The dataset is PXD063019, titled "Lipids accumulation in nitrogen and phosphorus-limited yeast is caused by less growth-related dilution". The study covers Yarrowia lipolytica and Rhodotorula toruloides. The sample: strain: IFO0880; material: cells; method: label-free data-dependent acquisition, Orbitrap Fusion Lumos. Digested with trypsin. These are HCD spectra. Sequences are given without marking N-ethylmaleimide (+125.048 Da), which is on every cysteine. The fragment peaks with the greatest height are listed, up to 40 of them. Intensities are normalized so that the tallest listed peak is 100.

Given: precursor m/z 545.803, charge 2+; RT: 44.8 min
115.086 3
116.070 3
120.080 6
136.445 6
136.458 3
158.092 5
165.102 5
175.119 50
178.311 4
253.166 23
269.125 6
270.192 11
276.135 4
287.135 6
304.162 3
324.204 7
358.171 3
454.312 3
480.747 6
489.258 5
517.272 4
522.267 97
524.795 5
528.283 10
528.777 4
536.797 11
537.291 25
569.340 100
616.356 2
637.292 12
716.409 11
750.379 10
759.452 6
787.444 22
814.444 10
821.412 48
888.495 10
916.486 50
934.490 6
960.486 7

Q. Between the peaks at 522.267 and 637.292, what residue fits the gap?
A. The residue mass of aspartate (D) is 115.027, which matches the gap of 115.025.

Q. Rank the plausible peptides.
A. LRALDFAER (0.99)

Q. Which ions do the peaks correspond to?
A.
569.340	b5+
522.267	y4+
916.486	b8+
175.119	y1+
821.412	y7+
537.291	prec-NH3++
253.166	b2-NH3+
787.444	b7+
637.292	y5+
270.192	b2+
536.797	prec-H2O++
716.409	b6+
750.379	y6+
888.495	a8+
960.486	y8-NH3+
324.204	b3-NH3+
480.747	y8-NH3++
120.080	imm. F
759.452	a7+
287.135	y2-NH3+
489.258	y8++
158.092	y1-NH3+
304.162	y2+
454.312	b4+
358.171	y3-NH3+

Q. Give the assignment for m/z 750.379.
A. m/z: 750.379 | Ion: y6+ | Description: the last 6 residues (LDFAER), charge 1+